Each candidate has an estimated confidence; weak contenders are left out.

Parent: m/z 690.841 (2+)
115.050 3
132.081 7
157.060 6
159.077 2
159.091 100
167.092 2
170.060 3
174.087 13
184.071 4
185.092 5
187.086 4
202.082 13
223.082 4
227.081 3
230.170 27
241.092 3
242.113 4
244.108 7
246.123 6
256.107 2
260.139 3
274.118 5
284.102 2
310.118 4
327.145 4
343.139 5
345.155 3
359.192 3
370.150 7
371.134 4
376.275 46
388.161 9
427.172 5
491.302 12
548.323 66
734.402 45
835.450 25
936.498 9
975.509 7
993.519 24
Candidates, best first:
* NSWGTTWGDK[+229.1629] (confidence 99%)
Explained intensity: 88%
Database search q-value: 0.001
Matched peaks: 159.091 imm. W, 548.323 y3+, 376.275 y1+, 734.402 y4+, 230.170 whole tag, 835.450 y5+, 993.519 y7+, 202.082 b2+, 174.087 a2+, 491.302 y2+, 388.161 b3+, 936.498 y6+, 370.150 b3-H2O+, 975.509 y7-H2O+, 244.108 internal-WG, 246.123 internal-SW-CO, 274.118 internal-SW, 427.172 b4-H2O+, 327.145 internal-WGT-H2O, 371.134 b3-NH3+, 184.071 b2-H2O+, 345.155 internal-WGT, 256.107 internal-SW-H2O, 159.077 internal-GT

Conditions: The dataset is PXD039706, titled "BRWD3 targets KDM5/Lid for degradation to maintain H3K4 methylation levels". Taxonomy: Drosophila melanogaster. Experimental condition: material: embryos; time: 18-24 h after egg laying; extract: anti-HA immunoprecipitation; mixed conditions: BRWD3-HA IP and Oregon-R control IP, 3 replicates each. Cleaved with trypsin. Precursors were fragmented using HCD; instrument: Orbitrap Fusion.